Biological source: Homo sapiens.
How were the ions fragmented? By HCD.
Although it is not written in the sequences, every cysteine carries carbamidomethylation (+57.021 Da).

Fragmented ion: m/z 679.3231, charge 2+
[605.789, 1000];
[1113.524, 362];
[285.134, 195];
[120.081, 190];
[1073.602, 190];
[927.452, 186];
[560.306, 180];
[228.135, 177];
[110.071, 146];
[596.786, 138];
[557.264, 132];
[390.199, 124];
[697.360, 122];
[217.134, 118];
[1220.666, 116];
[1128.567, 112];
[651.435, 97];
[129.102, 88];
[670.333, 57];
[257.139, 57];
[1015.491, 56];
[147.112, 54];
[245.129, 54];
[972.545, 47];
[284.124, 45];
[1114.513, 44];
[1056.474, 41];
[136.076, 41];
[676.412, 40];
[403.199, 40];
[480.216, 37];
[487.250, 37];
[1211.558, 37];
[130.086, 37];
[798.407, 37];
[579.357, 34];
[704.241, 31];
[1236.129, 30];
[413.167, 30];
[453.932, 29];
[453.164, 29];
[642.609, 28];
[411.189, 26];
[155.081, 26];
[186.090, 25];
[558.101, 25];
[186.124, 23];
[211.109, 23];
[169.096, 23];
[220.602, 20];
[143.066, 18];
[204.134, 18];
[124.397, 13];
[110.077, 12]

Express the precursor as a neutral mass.
From (m/z − 1.00728) × 2 we get 1356.632 Da.

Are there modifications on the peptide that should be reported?
None to report.

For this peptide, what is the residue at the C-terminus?
Lysine (K).

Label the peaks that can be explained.
605.789 y12++; 1113.524 y11+; 120.081 immonium F; 927.452 y9+; 560.306 y6+; 228.135 GLG internal; 110.071 immonium H; 596.786 y12-H2O++; 557.264 y11++; 390.199 y4+; 697.360 y7+; 217.134 a2+; 129.102 y1-H2O+; 147.112 y1+; 245.129 b2+; 284.124 PGE internal; 130.086 y1-NH3+; 798.407 y8+; 413.167 PGEE internal; 155.081 PG internal

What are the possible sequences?
FPGEETHGLGGEK (confidence 0.98)